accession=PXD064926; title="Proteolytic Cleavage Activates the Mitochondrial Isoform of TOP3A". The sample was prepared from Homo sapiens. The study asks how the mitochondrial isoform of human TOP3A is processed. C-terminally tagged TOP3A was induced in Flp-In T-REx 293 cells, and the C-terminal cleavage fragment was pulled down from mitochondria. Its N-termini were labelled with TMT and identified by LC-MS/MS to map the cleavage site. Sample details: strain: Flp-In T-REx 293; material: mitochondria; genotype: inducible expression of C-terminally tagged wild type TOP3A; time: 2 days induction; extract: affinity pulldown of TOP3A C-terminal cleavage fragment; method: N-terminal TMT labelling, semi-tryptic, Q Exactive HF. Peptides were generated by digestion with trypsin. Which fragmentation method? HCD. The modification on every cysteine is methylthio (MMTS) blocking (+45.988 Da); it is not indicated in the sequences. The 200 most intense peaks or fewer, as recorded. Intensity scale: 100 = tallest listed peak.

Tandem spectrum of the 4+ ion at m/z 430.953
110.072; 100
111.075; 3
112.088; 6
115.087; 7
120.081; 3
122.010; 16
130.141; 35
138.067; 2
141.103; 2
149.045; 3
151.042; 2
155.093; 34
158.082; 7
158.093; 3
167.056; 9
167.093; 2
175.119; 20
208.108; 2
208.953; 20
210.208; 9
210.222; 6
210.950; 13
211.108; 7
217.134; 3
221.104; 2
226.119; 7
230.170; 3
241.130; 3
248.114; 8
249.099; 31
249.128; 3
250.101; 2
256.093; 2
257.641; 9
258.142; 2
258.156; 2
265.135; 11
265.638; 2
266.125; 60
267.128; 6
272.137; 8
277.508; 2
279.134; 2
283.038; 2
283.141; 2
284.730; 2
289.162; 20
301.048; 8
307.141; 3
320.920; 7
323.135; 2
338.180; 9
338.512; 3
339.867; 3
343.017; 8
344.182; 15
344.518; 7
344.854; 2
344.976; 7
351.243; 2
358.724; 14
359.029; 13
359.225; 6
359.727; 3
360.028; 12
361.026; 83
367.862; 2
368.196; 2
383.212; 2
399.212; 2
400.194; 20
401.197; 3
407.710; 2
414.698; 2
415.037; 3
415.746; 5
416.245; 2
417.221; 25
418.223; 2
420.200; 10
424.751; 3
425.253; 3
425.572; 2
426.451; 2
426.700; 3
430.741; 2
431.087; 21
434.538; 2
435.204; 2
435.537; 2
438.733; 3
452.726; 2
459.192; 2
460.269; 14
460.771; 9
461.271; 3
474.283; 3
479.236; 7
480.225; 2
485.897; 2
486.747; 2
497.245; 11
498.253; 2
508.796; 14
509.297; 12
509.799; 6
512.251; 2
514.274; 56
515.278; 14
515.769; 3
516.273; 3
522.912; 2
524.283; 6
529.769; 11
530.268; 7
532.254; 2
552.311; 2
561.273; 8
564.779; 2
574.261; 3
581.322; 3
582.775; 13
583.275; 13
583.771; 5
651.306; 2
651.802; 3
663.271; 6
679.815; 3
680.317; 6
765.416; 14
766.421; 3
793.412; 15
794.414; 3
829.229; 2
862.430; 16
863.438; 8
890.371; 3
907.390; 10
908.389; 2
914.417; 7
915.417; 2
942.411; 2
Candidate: HQPGHTRPFCPQNR - near certain, 99%
PTMs: only the fixed ones
Calculated monoisotopic mass: 1719.7834 Da
Explained intensity: 44%
Cleavages seen: 11 of 13
Protein match: DNA topoisomerase 3-alpha (TOP3A, Q13472)
Protein positions: 988-1001
Neutral mass: 1719.783 Da
Residues the ladder does not order: H1-Q2, P8-F9
Matched peaks:
* 110.072 = imm H
* 111.075 = imm H iso1
* 112.088 = imm R-NH3
* 120.081 = imm F
* 158.093 = y(1)-NH3
* 175.119 = y(1)
* 226.119 = internal QP
* 248.114 = b(2)-H2O
* 249.099 = b(2)-NH3
* 249.128 = y(4)-NH3++
* 250.101 = b(2)-NH3 iso1
* 257.641 = y(4)++
* 258.142 = y(4)++ iso1
* 258.156 = internal TR
* 266.125 = b(2)
* 267.128 = b(2) iso1
* 279.134 = b(5)++
* 283.141 = internal QPG
* 289.162 = y(2)
* 399.212 = y(3)-H2O
* 400.194 = y(3)-NH3
* 401.197 = y(3)-NH3 iso1
* 407.710 = b(7)++
* 417.221 = y(3)
* 418.223 = y(3) iso1
* 420.200 = b(4)
* 426.451 = parent-H2O++++
* 426.700 = parent-NH3++++
* 434.538 = y(10)+++
* 485.897 = y(12)+++
* 497.245 = y(4)-NH3
* 498.253 = y(4)-NH3 iso1
* 514.274 = y(4)
* 515.278 = y(4) iso1
* 529.769 = b(9)++
* 530.268 = b(9)++ iso1
* 532.254 = y(8)++
* 574.261 = y(9)-NH3++
* 582.775 = y(9)++
* 583.275 = y(9)++ iso1
* 651.306 = y(10)++
* 663.271 = y(5)
* 679.815 = y(11)++
* 890.371 = y(7)-NH3
* 907.390 = y(7)
* 908.389 = y(7) iso1